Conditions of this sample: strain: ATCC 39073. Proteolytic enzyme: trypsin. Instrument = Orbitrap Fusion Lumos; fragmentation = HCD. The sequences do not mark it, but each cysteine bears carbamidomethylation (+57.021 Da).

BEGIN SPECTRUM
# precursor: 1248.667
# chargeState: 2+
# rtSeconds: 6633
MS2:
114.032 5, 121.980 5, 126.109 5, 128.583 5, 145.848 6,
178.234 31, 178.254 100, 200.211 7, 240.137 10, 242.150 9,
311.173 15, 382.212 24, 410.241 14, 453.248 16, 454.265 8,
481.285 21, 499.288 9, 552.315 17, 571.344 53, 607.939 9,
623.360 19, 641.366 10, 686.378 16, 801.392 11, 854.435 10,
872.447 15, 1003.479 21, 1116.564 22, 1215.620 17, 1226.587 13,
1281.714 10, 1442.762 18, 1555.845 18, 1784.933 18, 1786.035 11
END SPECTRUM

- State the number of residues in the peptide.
  Residues: 25.

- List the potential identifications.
  1. AAVASVAAATQLNLVLMADDPDVLK - 90%

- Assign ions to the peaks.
  b3 (242.150), b5-H2O (382.212), b6-H2O (481.285), b6 (499.288), b7-H2O (552.315), y5 (571.344), b8-H2O (623.360), b8 (641.366), y6 (686.378), y7 (801.392), y8-H2O (854.435), y8 (872.447), y9 (1003.479), y10 (1116.564), y11 (1215.620), b14 (1281.714), y13 (1442.762), y14 (1555.845), y16 (1784.933)

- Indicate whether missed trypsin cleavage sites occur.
  None were missed.